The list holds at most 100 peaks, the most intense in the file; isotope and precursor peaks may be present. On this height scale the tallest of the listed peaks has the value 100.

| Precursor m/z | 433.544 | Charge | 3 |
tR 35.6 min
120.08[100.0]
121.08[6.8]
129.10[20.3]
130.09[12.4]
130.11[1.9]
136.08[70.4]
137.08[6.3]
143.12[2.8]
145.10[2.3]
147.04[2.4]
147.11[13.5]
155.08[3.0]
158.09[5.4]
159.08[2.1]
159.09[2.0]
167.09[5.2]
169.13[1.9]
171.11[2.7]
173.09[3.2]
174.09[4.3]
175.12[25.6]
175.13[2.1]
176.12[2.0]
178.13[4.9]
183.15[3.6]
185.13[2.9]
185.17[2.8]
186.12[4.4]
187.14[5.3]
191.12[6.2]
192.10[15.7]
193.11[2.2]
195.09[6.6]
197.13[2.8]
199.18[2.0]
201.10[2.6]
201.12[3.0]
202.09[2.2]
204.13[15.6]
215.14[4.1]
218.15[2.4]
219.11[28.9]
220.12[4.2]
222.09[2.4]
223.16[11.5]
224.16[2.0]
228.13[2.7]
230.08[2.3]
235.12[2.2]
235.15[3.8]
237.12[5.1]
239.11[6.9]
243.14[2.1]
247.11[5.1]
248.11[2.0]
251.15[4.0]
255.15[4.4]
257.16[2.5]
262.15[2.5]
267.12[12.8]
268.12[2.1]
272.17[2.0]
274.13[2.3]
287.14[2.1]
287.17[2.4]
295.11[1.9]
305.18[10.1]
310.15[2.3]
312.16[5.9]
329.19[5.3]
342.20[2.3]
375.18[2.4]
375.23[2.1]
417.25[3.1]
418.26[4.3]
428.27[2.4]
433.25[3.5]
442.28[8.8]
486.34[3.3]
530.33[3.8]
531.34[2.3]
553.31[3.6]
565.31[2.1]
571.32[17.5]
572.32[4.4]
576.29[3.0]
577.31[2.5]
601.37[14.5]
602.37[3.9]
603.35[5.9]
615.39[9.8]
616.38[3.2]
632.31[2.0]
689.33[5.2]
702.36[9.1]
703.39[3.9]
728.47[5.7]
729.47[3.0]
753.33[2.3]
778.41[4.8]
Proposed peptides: {"FATHGGYM[Oxidation]LTGK": "confident"}
PTMs: oxidation on M8
Monoisotopic mass: 1297.6125 Da
Backbone bonds with an ion: 7 of 11
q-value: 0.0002
From protein: Aldehyde-alcohol dehydrogenase (adhE, B4EXR9)
Residues: 266-277
Residues the ladder does not order: T3-Y7
Peaks accounted for:
  120.08 Imm-F
  121.08 Imm-F M+1
  129.10 y1-H2O
  130.09 y1-NH3
  130.11 y1-H2O M+1
  136.08 Imm-Y
  137.08 Imm-Y M+1
  145.10 internal AT-CO
  147.11 y1
  155.08 internal AT-H2O
  159.08 internal TG
  167.09 internal HG-CO
  173.09 internal AT
  186.12 y2-H2O
  187.14 internal LT-CO
  191.12 a2
  195.09 internal HG
  197.13 internal LT-H2O
  201.10 b2-H2O
  201.12 y4-NH3^2
  204.13 y2
  215.14 internal LT
  219.11 b2
  220.12 b2 M+1
  239.11 internal TH
  287.17 y3-H2O
  305.18 y3
  310.15 internal ATH
  418.26 y4
  565.31 y5
  576.29 y11^2
Likely co-fragmented peptide: YMELGPR (2+, m/z 433.22): y1 175.12, y2 272.17, b2 295.11, y3 329.19, y4 442.28, y5 571.32, y6 702.36

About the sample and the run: Organisms in this study: Candida albicans and Proteus mirabilis HI4320. Recorded for this sample: strain: HI4320; medium: KBM cell culture medium; treatment: none (unconditioned medium); time: 5 h. The peptides come from proteins digested with trypsin. For these measurements the instrument was Q Exactive HF.